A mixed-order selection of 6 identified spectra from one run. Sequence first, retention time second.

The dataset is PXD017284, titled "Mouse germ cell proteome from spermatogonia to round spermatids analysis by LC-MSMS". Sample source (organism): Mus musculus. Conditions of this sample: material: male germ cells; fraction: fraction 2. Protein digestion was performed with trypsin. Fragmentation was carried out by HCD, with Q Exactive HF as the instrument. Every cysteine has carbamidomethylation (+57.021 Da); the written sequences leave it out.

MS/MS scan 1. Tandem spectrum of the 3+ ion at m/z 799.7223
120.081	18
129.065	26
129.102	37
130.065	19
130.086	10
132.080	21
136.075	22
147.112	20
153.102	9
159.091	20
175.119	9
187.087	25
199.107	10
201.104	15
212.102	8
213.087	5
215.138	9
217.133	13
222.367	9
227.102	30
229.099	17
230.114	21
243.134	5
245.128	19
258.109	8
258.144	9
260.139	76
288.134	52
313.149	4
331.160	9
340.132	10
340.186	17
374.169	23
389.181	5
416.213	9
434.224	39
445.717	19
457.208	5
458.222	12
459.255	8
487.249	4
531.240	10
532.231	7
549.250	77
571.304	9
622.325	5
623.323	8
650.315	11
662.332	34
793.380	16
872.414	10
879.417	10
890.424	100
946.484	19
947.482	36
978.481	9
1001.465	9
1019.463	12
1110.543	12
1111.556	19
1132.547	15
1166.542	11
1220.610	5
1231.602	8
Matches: {"TWTQTYKEQVLEPMLN[+0.9840]GTEK": "99%"}
Ion assignments:
y1	147.112
y4	434.224
y5	549.250
y6	662.332
y7	793.380
y8	890.424
y8 2+	445.717
y9	1019.463
y10	1132.547
y11	1231.602
b2	288.134
b3	389.181
b9	1166.542
y1-H2O	129.102
y1-NH3	130.086
y2-H2O	258.144
y4-H2O	416.213
y5-H2O	531.240
y5-NH3	532.231
y8-H2O	872.414
y9-H2O	1001.465
a2	260.139
int EP-CO	199.107
int PM-CO	201.104
int TQ-H2O	212.102
int LE-CO	215.138
int EP	227.102
int PM	229.099
int TQ	230.114
int LE	243.134
int EQ	258.109
int TQT-H2O	313.149
int TQT	331.160
int LEP	340.186
int PMLN[+0.9840]	457.208
immonium Y	136.075
immonium W	159.091
Elution time: 64.6 minutes

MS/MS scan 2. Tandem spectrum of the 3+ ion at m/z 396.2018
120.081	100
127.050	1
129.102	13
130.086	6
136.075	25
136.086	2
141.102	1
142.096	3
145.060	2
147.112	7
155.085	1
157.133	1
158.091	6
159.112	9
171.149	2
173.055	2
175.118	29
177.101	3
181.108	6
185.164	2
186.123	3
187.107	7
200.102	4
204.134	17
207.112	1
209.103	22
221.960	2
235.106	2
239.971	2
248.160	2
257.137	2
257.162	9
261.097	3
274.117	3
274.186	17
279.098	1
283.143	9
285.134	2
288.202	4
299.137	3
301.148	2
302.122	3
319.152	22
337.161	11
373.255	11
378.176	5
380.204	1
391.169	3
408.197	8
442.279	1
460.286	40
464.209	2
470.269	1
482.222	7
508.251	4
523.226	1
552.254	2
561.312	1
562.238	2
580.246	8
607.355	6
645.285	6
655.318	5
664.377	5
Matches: {"HAQAN[+0.9840]GFSVVR": "99%"}
Ion assignments:
y1	175.118
y2	274.186
y3	373.255
y4	460.286
y5	607.355
y6	664.377
b2	209.103
b3	337.161
b4	408.197
b5	523.226
b6	580.246
y1-NH3	158.091
y2-NH3	257.162
y4-H2O	442.279
b3-H2O	319.152
b4-NH3	391.169
b6-H2O	562.238
a2	181.108
a4	380.204
a6	552.254
int N[+0.9840]G-CO	145.060
int SV-CO	159.112
int N[+0.9840]G	173.055
int SV	187.107
int AQ	200.102
int FS-CO	207.112
int FS	235.106
immonium F	120.081
Elution time: 28.6 minutes

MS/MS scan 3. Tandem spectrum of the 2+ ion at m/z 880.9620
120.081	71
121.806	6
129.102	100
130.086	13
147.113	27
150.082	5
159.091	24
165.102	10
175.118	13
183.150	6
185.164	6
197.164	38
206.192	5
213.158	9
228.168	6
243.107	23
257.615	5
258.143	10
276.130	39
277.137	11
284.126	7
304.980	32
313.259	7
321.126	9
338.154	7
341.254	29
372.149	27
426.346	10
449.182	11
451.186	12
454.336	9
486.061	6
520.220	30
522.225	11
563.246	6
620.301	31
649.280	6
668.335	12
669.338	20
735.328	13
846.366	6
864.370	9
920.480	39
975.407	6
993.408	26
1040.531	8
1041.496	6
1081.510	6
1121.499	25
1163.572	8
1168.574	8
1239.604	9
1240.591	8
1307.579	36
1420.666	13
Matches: {"KVIIWKEEN[+0.9840]GTWEK": "99%"}
Ion assignments:
y1	147.113
y5	620.301
y6	735.328
y7	864.370
y8	993.408
y9	1121.499
y10	1307.579
y11	1420.666
b2	228.168
b3	341.254
b4	454.336
y1-H2O	129.102
y1-NH3	130.086
y2-H2O	258.143
y7-H2O	846.366
y8-H2O	975.407
a3	313.259
immonium W	159.091
Elution time: 47.1 minutes

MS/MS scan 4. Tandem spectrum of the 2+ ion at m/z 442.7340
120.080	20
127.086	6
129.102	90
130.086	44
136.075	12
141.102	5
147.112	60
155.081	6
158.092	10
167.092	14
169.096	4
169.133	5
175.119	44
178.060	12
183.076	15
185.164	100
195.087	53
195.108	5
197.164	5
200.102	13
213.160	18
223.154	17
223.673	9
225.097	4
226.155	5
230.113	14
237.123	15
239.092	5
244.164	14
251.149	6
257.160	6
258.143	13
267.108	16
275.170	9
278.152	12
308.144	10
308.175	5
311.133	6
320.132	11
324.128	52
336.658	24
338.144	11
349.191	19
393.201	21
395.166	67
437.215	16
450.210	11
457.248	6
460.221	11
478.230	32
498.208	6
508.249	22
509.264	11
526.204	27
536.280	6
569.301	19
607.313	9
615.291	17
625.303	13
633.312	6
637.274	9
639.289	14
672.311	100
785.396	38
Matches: {"VLGHEAMK": "99%"}
Ion assignments:
y1	147.112
y2	278.152
y3	349.191
y4	478.230
y5	615.291
y5 2+	308.144
y6	672.311
y6 2+	336.658
y7	785.396
y7 2+	393.201
b2	213.160
b5	536.280
b6	607.313
y1-H2O	129.102
y1-NH3	130.086
y4-H2O	460.221
a2	185.164
int GH-CO	167.092
int GH	195.087
int HE	267.108
int HEA-H2O	320.132
int GHE	324.128
int HEA	338.144
int GHEA	395.166
int LGHE	437.215
Elution time: 16.1 minutes

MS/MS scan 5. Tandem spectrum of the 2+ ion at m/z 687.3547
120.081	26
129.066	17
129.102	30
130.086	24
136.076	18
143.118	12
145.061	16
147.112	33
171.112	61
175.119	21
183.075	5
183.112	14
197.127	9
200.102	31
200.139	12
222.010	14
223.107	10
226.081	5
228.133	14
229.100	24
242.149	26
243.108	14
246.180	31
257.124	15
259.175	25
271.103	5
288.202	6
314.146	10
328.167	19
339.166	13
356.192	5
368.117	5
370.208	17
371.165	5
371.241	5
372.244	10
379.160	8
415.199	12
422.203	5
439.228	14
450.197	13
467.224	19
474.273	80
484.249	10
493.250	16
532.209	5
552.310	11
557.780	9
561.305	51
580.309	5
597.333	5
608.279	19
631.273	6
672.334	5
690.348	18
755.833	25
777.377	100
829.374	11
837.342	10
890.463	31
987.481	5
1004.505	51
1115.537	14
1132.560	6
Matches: {"LGAQNLSESPMVK": "99%"}
Ion assignments:
y1	147.112
y2	246.180
y4	474.273
y5	561.305
y6	690.348
y7	777.377
y8	890.463
y9	1004.505
y10	1132.560
b2	171.112
b3	242.149
b4	370.208
b5	484.249
b6	597.333
y1-H2O	129.102
y1-NH3	130.086
y6-H2O	672.334
y9-NH3	987.481
y10-NH3	1115.537
y10-H2O 2+	557.780
b5-NH3	467.224
b6-NH3	580.309
a2	143.118
int GA	129.066
int AQ	200.102
int NL-CO	200.139
int NL	228.133
int PM	229.100
int QN	243.108
int GAQ	257.124
int AQN	314.146
int PMV	328.167
int QNL	356.192
int GAQN	371.165
int SPMV	415.199
Elution time: 42.7 minutes

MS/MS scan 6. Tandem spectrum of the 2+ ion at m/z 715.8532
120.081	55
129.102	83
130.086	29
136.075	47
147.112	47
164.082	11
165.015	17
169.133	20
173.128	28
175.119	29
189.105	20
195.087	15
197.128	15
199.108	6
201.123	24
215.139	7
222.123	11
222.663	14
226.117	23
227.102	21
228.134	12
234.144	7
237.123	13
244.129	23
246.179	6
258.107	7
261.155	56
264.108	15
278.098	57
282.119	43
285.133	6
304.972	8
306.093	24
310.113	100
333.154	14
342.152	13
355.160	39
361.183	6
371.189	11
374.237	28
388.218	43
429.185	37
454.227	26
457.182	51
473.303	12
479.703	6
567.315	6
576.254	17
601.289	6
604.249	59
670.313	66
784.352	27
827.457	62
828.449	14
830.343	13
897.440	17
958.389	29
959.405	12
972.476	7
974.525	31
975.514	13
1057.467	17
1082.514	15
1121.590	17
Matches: {"N[+0.9840]GHFFPEQVLNK": "95%"}
Ion assignments:
y1	147.112
y2	261.155
y3	374.237
y4	473.303
y7	827.457
y8	974.525
y9	1121.590
b3	310.113
b4	457.182
b5	604.249
b7	830.343
b8	958.389
b8 2+	479.703
b9	1057.467
y1-H2O	129.102
y1-NH3	130.086
y2-NH3	244.129
b6-H2O 2+	342.152
a3	282.119
a4	429.185
a5	576.254
int GH	195.087
int PE-CO	199.108
int PE	227.102
int QV	228.134
int EQ	258.107
int HF	285.133
int PEQ	355.160
int PEQV	454.227
immonium F	120.081
Elution time: 60.7 minutes